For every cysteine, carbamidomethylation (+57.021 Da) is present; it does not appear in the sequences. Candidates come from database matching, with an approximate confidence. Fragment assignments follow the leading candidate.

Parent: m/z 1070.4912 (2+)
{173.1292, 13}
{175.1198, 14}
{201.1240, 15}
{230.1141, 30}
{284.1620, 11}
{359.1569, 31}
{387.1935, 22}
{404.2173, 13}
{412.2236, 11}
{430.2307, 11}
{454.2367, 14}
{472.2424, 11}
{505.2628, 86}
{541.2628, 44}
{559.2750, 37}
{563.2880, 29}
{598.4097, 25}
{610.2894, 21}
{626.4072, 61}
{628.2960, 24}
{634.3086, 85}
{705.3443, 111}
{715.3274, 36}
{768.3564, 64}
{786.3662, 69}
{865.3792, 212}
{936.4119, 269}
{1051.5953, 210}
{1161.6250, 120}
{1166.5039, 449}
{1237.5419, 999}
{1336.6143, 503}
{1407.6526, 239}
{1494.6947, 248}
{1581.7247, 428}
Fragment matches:
m/z 404.2173: y3+ +QEK
m/z 505.2628: y4+ +T
m/z 634.3086: y5+ +E
m/z 705.3443: y6+ +A
m/z 865.3792: y7+ +C
m/z 936.4119: y8+ +A
m/z 1166.5039: y10+ +TE
m/z 1237.5419: y11+ +A
m/z 1336.6143: y12+ +V
m/z 1407.6526: y13+ +A
m/z 1494.6947: y14+ +S
m/z 1581.7247: y15+ +S
m/z 201.1240: b2+ +SL
m/z 430.2307: b4+ +TQ
m/z 559.2750: b5+ +E
m/z 387.1935: y3-NH3+
m/z 284.1620: b3-H2O+
m/z 412.2236: b4-H2O+
m/z 541.2628: b5-H2O+
m/z 628.2960: b6-H2O+
m/z 715.3274: b7-H2O+
m/z 786.3662: b8-H2O+
m/z 173.1292: a2+
m/z 230.1141: TQ internal
m/z 359.1569: TQE internal
m/z 472.2424: LTQE internal
Plausible peptides:
1. SLTQESSAVATEACAETQEK (99%)
Mods: only the fixed ones | Elemental formula: C85H142N24O38S | Mass error: +1.9 ppm | Matched intensity: 88% | Bonds covered: 14 of 19 | From protein: Uncharacterized protein (BN1205_063510, B9Q6X0) | Protein positions: 158-177 | Neutral mass: 2138.968 Da

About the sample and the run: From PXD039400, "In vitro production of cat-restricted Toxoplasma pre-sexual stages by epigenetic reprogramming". Organisms in this study: Homo sapiens and Toxoplasma gondii RH. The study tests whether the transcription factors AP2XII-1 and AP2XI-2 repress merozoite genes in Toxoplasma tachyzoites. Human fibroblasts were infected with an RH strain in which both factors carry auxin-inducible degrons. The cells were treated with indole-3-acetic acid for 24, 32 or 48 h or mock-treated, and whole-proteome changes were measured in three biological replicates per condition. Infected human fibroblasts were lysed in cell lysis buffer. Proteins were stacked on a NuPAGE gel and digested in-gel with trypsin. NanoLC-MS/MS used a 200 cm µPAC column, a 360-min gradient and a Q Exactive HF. Conditions of this sample: strain: RH AP2XII-1 mAID / AP2XI-2 mAID; material: infected human foreskin fibroblast cells; genotype: AP2XII-1 and AP2XI-2 conditional double knockdown (auxin-inducible degron); treatment: indole-3-acetic acid (AP2 depletion); time: 48 h; medium: DMEM with 10% fetal bovine serum. Proteolysis was carried out with trypsin. The mass spectrometer used for acquisition was Q Exactive HF.